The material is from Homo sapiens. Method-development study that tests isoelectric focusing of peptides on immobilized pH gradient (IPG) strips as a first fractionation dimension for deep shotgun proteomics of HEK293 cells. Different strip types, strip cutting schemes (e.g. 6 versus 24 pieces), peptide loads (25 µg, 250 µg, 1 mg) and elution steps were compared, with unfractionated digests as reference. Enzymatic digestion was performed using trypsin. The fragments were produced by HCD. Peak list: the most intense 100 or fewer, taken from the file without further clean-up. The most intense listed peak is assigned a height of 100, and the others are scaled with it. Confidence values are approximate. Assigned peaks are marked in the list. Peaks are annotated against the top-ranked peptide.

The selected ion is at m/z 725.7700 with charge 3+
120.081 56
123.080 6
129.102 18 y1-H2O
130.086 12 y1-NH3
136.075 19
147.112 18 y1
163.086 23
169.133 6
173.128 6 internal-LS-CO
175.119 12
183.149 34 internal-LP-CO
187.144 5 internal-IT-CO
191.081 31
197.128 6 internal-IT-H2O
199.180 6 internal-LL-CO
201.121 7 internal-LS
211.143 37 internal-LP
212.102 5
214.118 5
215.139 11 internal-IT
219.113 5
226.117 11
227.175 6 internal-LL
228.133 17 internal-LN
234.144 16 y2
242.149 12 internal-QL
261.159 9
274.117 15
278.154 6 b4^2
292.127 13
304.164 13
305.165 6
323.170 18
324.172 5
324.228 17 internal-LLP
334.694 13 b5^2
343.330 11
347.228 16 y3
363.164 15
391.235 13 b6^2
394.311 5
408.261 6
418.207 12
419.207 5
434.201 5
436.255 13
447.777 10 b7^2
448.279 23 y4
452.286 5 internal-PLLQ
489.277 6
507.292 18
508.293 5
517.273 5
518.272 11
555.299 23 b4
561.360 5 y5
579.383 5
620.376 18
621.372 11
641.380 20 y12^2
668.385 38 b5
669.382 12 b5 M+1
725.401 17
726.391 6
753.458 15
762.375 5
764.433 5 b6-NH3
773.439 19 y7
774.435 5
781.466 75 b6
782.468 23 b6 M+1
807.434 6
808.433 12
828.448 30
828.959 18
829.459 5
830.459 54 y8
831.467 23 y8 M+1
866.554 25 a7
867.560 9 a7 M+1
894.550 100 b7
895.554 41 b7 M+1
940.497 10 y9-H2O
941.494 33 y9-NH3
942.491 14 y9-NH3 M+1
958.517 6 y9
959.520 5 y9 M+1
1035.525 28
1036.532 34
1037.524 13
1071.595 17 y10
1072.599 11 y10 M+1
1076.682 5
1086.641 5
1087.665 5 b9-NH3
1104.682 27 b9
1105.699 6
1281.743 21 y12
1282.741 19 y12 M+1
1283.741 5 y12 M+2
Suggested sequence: [Carbamyl]-RLNQLLLPLLQGPDITLSK (90%)
Mods: carbamylation on the N-terminus
Theoretical neutral mass: 2174.2787 Da
Cleavages seen: 13 of 18
From protein: Anaphase-promoting complex subunit 5 (ANAPC5, Q9UJX4)
Protein's organism: Homo sapiens
Order not fixed by the main ion series: R1-Q4, P8-L9, P13-D14